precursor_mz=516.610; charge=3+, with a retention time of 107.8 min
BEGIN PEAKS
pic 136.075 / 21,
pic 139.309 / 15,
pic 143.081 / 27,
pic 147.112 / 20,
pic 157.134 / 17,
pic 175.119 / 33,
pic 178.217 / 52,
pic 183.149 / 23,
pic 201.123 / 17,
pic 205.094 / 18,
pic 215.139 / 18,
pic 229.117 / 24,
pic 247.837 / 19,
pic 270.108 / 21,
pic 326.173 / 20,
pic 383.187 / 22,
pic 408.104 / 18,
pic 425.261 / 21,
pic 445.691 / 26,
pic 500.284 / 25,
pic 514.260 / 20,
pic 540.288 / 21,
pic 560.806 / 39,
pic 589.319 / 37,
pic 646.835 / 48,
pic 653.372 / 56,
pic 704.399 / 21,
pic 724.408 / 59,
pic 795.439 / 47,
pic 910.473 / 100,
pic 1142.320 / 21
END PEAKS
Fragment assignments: 175.119: y_1 | 425.261: y_3 | 540.288: y_4 | 653.372: y_5 | 724.408: y_6 | 795.439: y_7 | 910.473: y_8 | 560.806: y_10²⁺ | 589.319: y_11²⁺ | 646.835: y_12²⁺ | 143.081: b_2 | 201.123: int(LD-CO) | 229.117: int(LD) | 270.108: int(DGP) | 326.173: int(PLD)
Peptide call: AALDGPLDAALDHLR
Certainty: 99%
Mods: none
Theoretical neutral mass: 1546.8104 Da
Bond coverage: 11 of 14
Protein: Kinesin-like protein KIF1A (KIF1A, Q12756)
Position in protein: 981-995
Species: Homo sapiens
Order not fixed by the main ion series: P6-L7, H13-L14

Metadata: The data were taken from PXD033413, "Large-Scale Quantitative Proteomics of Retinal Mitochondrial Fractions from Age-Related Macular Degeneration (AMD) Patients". Sample species: Homo sapiens. Experimental condition: material: retinal pigment epithelium, organelle-enriched fraction; clinical group: no AMD (Minnesota Grading System stage 1). For digestion, trypsin was used. MS/MS acquired on Orbitrap Fusion Lumos.